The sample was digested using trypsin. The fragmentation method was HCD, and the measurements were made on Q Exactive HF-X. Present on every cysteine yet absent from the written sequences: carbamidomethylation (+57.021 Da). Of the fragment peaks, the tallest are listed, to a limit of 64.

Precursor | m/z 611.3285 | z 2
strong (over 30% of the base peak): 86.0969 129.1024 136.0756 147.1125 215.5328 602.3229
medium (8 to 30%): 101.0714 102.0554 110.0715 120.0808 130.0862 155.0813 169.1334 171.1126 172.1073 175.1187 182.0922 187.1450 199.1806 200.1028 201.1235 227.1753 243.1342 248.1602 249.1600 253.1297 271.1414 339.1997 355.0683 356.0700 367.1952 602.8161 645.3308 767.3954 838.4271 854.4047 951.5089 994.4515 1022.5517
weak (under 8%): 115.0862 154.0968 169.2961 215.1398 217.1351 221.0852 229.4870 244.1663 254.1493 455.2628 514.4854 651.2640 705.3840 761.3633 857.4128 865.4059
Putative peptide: QAALAQEYVTK (99%)
Modifications: none
Elemental formula: C54H88N14O18
Monoisotopic mass: 1220.6401 Da
Mass error: +1.9 ppm
Cleavages seen: 6 of 10
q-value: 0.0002
Neutral mass: 1220.642 Da
Residues whose order the peaks leave open: Q1-A2, Q6-V9
Annotated peaks:
m/z 147.1125: y1 +K
m/z 248.1602: y2 +T
m/z 767.3954: y6
m/z 838.4271: y7 +A
m/z 951.5089: y8 +L
m/z 1022.5517: y9 +A
m/z 200.1028: b2 +QA
m/z 271.1414: b3 +A
m/z 455.2628: b5 +LA
m/z 129.1024: y1-H2O
m/z 130.0862: y1-NH3
m/z 182.0922: b2-H2O
m/z 253.1297: b3-H2O
m/z 367.1952: b4-NH3
m/z 857.4128: b8-H2O
m/z 101.0714: a1
m/z 172.1073: a2
m/z 602.3229: parent-H2O++
m/z 602.8161: parent-NH3++
m/z 201.1235: internal-VT
m/z 86.0969: imm L/I
m/z 102.0554: imm E
m/z 136.0756: imm Y